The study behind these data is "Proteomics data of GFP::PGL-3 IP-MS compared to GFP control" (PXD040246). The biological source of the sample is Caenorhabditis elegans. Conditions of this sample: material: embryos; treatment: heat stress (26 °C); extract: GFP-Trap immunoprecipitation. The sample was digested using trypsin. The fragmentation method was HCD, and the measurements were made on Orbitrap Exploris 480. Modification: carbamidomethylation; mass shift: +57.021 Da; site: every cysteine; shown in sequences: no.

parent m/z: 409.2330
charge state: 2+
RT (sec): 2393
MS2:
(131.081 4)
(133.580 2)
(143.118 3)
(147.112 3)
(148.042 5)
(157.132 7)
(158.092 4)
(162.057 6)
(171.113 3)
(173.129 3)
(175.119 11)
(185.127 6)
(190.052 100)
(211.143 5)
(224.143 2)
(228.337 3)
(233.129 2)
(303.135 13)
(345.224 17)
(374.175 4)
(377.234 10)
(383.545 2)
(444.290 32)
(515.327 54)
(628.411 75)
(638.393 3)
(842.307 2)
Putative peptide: [+42.0106]-M[+15.9949]IAVGLR [99%]
Calculated mass: 816.4528 Da | Precursor error: -1.6 ppm | Explained intensity: 90% | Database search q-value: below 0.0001 | Organism: Caenorhabditis elegans | Order not fixed by the main ion series: G5-L6
Fragment ions:
175.119: y1
345.224: y3
444.290: y4
515.327: y5
628.411: y6
190.052: b1
303.135: b2
374.175: b3
158.092: y1-NH3
162.057: a1
377.234: precursor-CH4SO 2+
143.118: int(AV-CO)
157.132: int(IA-CO)
171.113: int(AV)
185.127: int(IA)